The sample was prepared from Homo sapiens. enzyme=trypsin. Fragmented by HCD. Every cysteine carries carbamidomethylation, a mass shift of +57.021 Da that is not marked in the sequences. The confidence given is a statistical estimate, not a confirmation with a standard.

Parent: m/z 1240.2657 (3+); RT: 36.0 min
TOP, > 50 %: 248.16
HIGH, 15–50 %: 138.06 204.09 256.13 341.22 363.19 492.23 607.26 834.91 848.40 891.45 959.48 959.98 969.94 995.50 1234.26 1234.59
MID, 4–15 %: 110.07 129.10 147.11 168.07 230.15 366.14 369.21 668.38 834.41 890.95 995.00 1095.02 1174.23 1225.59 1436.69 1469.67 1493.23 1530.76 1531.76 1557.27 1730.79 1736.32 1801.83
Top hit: TPGIWLLHCHVTDHIHAGMETTYTVLQN(deam)EDTK (prob. 0.90)
Chemical formula: C163H248N44O52S2
Bond coverage: 16 of 31
Taxon: Homo sapiens
Measured neutral mass: 3717.775 Da
Residues whose order the peaks leave open: T1-P2, W5-L6, H8-D13, G18-V25, L26-Q27
Fragment ions: y(2) 248.16, prec-NH3+++ 1234.59, y(5) 607.26, y(4) 492.23, b(16)++ M+1 959.98, b(17)++ M+1 995.50, y(3) 363.19, y(7) 848.40, y(17)++ 969.94, b(16)++ 959.48, prec-H2O+++ 1234.26, b(14)++ M+1 834.91, a(4) 341.22, b(15)++ M+1 891.45, b(3) 256.13, b(4) 369.21, b(17)++ 995.00, y(19)++ 1095.02, y(1) 147.11, y(1)-H2O 129.10, b(6) 668.38, b(13) M+1 1531.76, y(30)+++ 1174.23, imm(H) 110.07, b(14)++ 834.41, b(13) 1530.76, b(15)++ 890.95, b(30)++ 1736.32, y(25)++ 1469.67, y(15) 1730.79, y(16) 1801.83, y(2)-H2O 230.15